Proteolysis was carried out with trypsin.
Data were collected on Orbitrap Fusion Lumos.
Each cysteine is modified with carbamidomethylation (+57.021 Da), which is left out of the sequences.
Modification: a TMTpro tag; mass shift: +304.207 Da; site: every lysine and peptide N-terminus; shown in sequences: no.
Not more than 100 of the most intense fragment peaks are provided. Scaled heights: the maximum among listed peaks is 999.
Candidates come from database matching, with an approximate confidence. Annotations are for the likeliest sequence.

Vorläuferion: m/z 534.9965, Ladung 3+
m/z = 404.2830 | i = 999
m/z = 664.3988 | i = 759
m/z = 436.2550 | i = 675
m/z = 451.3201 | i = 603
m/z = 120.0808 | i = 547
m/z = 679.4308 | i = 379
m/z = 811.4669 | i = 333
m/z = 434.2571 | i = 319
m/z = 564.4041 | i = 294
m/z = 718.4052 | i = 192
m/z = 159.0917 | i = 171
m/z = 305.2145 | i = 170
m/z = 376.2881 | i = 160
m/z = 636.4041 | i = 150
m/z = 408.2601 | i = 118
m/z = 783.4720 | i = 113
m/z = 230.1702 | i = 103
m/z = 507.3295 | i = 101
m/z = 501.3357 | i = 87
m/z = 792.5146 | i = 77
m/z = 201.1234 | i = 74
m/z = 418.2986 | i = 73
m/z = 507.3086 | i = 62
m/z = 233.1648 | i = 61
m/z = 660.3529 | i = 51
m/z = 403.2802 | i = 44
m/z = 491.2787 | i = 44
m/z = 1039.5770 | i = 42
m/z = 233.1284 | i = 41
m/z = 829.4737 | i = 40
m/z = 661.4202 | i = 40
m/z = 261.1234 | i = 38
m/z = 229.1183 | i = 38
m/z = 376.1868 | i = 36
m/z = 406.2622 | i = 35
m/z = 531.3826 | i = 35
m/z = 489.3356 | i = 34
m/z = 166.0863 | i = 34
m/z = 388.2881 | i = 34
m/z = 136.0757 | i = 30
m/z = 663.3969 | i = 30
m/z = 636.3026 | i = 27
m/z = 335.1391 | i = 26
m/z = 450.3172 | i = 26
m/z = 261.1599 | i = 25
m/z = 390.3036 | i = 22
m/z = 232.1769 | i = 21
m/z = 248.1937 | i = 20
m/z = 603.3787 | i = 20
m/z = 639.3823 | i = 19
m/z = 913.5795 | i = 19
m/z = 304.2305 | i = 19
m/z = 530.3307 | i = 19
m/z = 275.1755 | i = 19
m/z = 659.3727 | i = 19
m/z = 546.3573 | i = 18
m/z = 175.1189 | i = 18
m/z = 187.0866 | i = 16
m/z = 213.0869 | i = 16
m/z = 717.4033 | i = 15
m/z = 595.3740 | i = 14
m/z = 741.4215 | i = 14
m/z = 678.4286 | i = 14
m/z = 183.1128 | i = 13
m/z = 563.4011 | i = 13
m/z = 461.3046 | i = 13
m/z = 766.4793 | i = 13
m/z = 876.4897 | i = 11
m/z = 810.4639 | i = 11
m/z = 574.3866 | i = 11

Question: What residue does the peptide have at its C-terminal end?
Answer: That is lysine (K).

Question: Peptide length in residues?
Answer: Peptide length = 8 residues.

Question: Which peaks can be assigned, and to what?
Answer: 451.3201 is y1+, 564.4041 is y2+, 679.4308 is y3+, 792.5146 is y4+, 404.2830 is b1+, 501.3357 is b2+, 664.3988 is b3+, 811.4669 is b4+, 1039.5770 is b6+, 661.4202 is y3-H2O+, 376.2881 is a1+, 636.4041 is a3+, 783.4720 is a4+, 201.1234 is internal-ID-CO, 229.1183 is internal-ID, 233.1284 is internal-PY-CO, 233.1648 is internal-FI-CO, 261.1234 is internal-PY, 261.1599 is internal-FI, 376.1868 is internal-FID, 636.3026 is internal-PYFID, 120.0808 is F immonium, 136.0757 is Y immonium, 305.2145 is tag ion

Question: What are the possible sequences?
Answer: VPYFIDLK (near certain, 99%)

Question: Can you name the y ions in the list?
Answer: y1, y2, y3 and y4.

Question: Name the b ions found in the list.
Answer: b1, b2, b3, b4 and b6.

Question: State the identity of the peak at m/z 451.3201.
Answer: The annotation at m/z 451.3201 is y1+, which stands for the last residue (K), charge 1+.

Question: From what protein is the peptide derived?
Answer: Lysophosphatidylserine lipase ABHD12 (Abhd12, Q99LR1), residues 108 to 115.